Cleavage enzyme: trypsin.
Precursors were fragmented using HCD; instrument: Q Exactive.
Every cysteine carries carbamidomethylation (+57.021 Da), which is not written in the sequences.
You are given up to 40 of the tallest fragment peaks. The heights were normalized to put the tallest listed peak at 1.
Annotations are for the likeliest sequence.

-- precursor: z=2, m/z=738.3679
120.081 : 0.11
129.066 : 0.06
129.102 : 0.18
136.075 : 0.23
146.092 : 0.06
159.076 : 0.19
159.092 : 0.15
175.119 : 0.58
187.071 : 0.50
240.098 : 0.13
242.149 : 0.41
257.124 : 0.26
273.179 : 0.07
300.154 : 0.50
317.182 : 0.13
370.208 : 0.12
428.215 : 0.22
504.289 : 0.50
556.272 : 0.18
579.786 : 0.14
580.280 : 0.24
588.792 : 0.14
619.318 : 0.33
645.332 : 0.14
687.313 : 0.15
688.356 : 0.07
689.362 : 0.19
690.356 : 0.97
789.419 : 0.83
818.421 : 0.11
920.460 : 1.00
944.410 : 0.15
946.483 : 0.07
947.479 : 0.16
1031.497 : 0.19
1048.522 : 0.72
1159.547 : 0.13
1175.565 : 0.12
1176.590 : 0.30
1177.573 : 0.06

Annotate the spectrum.
920.460 y8
690.356 y6
789.419 y7
1048.522 y9
175.119 y1
187.071 b2
504.289 y4
300.154 b3
242.149 LQ internal
619.318 y5
1176.590 y10
257.124 QQ internal
580.280 y10-17^2+
428.215 b4
159.076 a2
1031.497 y9-17
556.272 b5
687.313 b6
588.792 y10^2+
579.786 y10-18^2+
645.332 y11^2+
1159.547 y10-17
370.208 LQQ internal

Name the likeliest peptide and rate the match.
  DALQQMVADSNKR - 0.99

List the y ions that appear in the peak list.
y1, y4, y5, y6, y7, y8, y9, y10 and y11.